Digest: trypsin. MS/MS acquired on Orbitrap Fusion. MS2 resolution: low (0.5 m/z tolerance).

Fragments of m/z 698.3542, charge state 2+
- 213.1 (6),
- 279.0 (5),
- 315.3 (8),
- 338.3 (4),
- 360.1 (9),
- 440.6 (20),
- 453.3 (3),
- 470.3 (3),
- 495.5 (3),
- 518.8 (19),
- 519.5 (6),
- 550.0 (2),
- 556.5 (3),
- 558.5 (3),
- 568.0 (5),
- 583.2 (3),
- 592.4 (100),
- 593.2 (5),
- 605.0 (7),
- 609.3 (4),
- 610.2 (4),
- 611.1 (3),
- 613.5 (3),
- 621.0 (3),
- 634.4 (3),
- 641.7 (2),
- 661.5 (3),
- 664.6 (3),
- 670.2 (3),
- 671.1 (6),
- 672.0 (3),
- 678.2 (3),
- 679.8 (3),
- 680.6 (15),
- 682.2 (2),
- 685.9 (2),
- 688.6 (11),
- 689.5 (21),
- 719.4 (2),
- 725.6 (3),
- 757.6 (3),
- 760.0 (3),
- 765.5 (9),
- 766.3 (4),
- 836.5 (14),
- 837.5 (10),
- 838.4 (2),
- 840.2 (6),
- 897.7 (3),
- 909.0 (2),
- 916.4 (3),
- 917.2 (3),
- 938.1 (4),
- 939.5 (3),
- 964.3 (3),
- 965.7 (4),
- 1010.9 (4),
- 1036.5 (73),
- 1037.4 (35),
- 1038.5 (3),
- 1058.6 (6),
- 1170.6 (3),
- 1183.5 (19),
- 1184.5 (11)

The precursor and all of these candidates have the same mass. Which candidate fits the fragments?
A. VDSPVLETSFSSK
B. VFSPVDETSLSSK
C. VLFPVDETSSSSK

C - VLFPVDETSSSSK.

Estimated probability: 99%
Identified fragments:
- y8, 840.2
- y9, 939.5
- y10, 1036.5
- y10(2+), 518.8
- y11, 1183.5
- y11(2+), 592.4
- b2, 213.1
- b3, 360.1
- precursor-H2O(2+), 689.5
- y10 13C, 1037.4
- y11 13C, 1184.5